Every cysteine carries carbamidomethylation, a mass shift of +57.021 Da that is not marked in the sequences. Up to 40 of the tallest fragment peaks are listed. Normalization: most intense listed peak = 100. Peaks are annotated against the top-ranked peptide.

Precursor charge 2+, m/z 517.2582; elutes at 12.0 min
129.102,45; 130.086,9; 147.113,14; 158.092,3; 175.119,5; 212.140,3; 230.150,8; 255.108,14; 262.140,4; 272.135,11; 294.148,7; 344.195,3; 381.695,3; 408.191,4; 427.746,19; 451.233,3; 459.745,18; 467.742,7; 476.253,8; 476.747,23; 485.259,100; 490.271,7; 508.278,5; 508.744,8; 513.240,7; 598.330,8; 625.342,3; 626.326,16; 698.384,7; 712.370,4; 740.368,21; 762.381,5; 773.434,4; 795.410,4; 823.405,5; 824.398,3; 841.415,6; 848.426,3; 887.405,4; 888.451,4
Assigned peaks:
147.11	y1 +K
294.15	y2 +M(ox)
408.19	y3 +N
762.38	y7
381.70	y7^2
459.75	y8^2 +R
272.14	b2 +DR
513.24	b5 +PSG
626.33	b6 +I
740.37	b7 +N
887.41	b8 +M(ox)
129.10	y1-18
130.09	y1-17
230.15	y2-64
344.20	y3-64
698.38	y7-64
427.75	y8-64^2
451.23	y8-17^2
255.11	b2-17
823.41	b8-64
598.33	a6
712.37	a7
485.26	parent-64^2
508.74	parent-17^2
Candidates:
1) DRPSGINM(ox)K (prob. 0.99)
Mods: oxidation on M8 | Molecular formula: C41H72N14O15S | Theoretical neutral mass: 1032.5022 Da | Precursor error: -0.4 ppm | Cleavages seen: 6 of 8 | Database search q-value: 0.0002 | Organism: Mus musculus | Measured neutral mass: 1032.502 Da | Order not shown by the fragments: P3-G5

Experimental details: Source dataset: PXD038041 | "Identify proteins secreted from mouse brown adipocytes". The sample derives from Mus musculus. Conditions of this sample: strain: immortalized brown preadipocytes; material: conditioned medium of differentiated brown adipocytes; medium: serum-free medium, 24 h; extract: 3-kDa concentrated secreted proteins, in-gel tryptic digest. Digested with trypsin. Which instrument? Q Exactive.